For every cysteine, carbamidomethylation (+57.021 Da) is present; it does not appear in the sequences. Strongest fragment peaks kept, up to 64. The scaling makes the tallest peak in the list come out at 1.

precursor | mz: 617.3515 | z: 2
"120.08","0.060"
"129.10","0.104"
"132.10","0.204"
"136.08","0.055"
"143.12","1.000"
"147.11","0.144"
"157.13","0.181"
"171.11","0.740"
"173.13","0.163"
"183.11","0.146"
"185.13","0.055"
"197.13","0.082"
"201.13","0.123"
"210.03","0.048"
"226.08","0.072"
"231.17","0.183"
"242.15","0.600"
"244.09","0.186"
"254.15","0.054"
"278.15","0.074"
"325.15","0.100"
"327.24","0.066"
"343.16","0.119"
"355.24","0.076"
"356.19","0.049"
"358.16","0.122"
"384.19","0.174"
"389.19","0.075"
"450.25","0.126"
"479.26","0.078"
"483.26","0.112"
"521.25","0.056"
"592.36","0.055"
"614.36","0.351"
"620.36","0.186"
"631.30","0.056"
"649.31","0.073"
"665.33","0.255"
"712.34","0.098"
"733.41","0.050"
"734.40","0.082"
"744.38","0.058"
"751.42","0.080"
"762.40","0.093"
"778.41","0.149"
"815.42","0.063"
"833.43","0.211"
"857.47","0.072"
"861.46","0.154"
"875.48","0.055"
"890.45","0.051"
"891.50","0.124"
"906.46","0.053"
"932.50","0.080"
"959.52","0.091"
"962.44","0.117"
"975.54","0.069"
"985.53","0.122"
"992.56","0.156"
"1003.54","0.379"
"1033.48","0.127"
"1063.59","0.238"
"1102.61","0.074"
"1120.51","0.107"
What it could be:
* GLAIQHPGTQVL (0.99)
Mods: none | Elemental formula: C55H92N16O16 | Mass error: +0.6 ppm | Cleavages seen: 8 of 11 | Stretches of unproven order: G1-L2, P7-T9
Labelled peaks:
"120.08","0.060" = unknown
"129.10","0.104" = unknown
"132.10","0.204" = y1
"136.08","0.055" = unknown
"143.12","1.000" = a2
"147.11","0.144" = unknown
"157.13","0.181" = internal LA-28
"171.11","0.740" = b2
"173.13","0.163" = unknown
"183.11","0.146" = unknown
"185.13","0.055" = internal LA
"197.13","0.082" = unknown
"201.13","0.123" = unknown
"210.03","0.048" = unknown
"226.08","0.072" = unknown
"231.17","0.183" = y2
"242.15","0.600" = b3
"244.09","0.186" = unknown
"254.15","0.054" = unknown
"278.15","0.074" = unknown
"325.15","0.100" = unknown
"327.24","0.066" = a4
"343.16","0.119" = unknown
"355.24","0.076" = b4
"356.19","0.049" = unknown
"358.16","0.122" = unknown
"384.19","0.174" = internal PGTQ
"389.19","0.075" = unknown
"450.25","0.126" = internal AIQH
"479.26","0.078" = unknown
"483.26","0.112" = internal PGTQV
"521.25","0.056" = unknown
"592.36","0.055" = a6
"614.36","0.351" = y6
"620.36","0.186" = b6
"631.30","0.056" = unknown
"649.31","0.073" = unknown
"665.33","0.255" = unknown
"712.34","0.098" = unknown
"733.41","0.050" = y7-18
"734.40","0.082" = unknown
"744.38","0.058" = unknown
"751.42","0.080" = y7
"762.40","0.093" = unknown
"778.41","0.149" = unknown
"815.42","0.063" = unknown
"833.43","0.211" = unknown
"857.47","0.072" = b9-18
"861.46","0.154" = y8-18
"875.48","0.055" = b9
"890.45","0.051" = unknown
"891.50","0.124" = unknown
"906.46","0.053" = unknown
"932.50","0.080" = unknown
"959.52","0.091" = unknown
"962.44","0.117" = unknown
"975.54","0.069" = y9-17
"985.53","0.122" = b10-18
"992.56","0.156" = y9
"1003.54","0.379" = b10
"1033.48","0.127" = unknown
"1063.59","0.238" = y10
"1102.61","0.074" = b11
"1120.51","0.107" = unknown

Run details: Cleaved with trypsin. Which instrument and fragmentation? Orbitrap Exploris 480 and HCD.